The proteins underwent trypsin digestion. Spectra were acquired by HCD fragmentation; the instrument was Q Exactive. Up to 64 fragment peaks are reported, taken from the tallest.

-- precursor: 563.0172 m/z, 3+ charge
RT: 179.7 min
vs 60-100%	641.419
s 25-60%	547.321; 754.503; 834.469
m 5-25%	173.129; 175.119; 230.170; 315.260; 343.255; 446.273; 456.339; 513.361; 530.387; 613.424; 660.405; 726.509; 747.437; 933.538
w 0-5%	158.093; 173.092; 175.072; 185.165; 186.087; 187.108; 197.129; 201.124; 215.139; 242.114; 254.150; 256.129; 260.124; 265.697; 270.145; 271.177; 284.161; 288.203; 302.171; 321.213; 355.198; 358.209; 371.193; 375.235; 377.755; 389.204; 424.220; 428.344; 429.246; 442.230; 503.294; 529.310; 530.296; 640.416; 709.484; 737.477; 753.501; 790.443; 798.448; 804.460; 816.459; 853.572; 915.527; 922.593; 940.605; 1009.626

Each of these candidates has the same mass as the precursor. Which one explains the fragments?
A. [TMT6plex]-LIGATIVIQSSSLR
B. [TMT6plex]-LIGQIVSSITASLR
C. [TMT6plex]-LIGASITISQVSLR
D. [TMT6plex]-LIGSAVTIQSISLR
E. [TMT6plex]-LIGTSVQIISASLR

B.

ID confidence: 0.99
Peak assignments: [(158.093, "y1-NH3"), (173.092, "int. TA"), (173.129, "int. SI-CO"), (175.072, "int. SS"), (175.119, "y1"), (186.087, "int. GQ"), (187.108, "int. VS"), (197.129, "int. IT-H2O"), (201.124, "int. SI"), (215.139, "int. IT"), (230.170, "tag ion"), (242.114, "int. TAS-H2O"), (260.124, "int. TAS"), (271.177, "y2-NH3"), (284.161, "int. SIT-H2O"), (288.203, "y2"), (302.171, "int. SIT"), (315.260, "a1"), (343.255, "b1"), (358.209, "y3-NH3"), (375.235, "y3"), (389.204, "int. SSIT"), (428.344, "a2"), (429.246, "y4-NH3"), (446.273, "y4"), (456.339, "b2"), (513.361, "b3"), (529.310, "y5-H2O"), (530.296, "y5-NH3"), (547.321, "y5"), (613.424, "a4"), (641.419, "b4"), (660.405, "y6"), (726.509, "a5"), (737.477, "b5-NH3"), (747.437, "y7"), (754.503, "b5"), (816.459, "y8-H2O"), (834.469, "y8"), (853.572, "b6"), (915.527, "y9-H2O"), (922.593, "b7-H2O"), (933.538, "y9"), (940.605, "b7"), (1009.626, "b8-H2O")]